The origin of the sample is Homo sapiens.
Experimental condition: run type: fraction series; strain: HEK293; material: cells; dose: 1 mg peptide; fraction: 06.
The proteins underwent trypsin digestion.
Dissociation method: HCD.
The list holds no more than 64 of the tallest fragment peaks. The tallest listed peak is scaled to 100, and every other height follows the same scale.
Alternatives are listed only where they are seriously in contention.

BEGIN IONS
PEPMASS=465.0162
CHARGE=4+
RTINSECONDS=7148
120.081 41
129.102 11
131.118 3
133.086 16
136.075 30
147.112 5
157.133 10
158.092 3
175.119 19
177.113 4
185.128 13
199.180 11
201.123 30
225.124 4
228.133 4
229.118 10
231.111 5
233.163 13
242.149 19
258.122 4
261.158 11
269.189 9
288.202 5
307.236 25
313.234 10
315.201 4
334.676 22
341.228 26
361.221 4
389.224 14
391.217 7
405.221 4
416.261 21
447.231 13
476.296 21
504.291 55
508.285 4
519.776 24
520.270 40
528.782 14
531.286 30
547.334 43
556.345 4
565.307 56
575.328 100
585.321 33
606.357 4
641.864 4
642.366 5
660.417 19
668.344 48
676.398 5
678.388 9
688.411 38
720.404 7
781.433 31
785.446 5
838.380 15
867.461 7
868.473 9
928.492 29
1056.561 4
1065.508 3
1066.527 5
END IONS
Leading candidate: RLAYAIIQFLHDQLR
How sure: firm, 99%
Formula: C86H137N25O21
Calculated mass: 1856.0421 Da
Mass error: -3.4 ppm
Share of listed intensity explained: 72%
Backbone bonds with an ion: 12 of 14
Protein: Small glutamine-rich tetratricopeptide repeat-containing protein alpha (SGTA, O43765)
Position in protein: 6-20
Species: Homo sapiens
Precursor neutral mass: 1856.036 Da
Stretches of unproven order: R1-A3
Ion assignments: b5 at 575.328 | b4 at 504.291 | y5 at 668.344 | a5 at 547.334 | imm. F at 120.081 | y8-NH3++ at 520.270 | b6 at 688.411 | y9++ at 585.321 | y6 at 781.433 | y4 at 531.286 | imm. Y at 136.075 | y7 at 928.492 | b3 at 341.228 | y8-H2O++ at 519.776 | y5++ at 334.676 | y3 at 416.261 | a4 at 476.296 | y1 at 175.119 | a6 at 660.417 | internal-IQ at 242.149 | y8++ at 528.782 | internal-FL-CO at 233.163 | internal-LA at 185.128 | internal-FL at 261.158 | internal-LA-CO at 157.133 | a3 at 313.234 | y6++ at 391.217 | y2 at 288.202 | y10++ M+1 at 642.366 | y10++ at 641.864 | y8 at 1056.561 | y1-NH3 at 158.092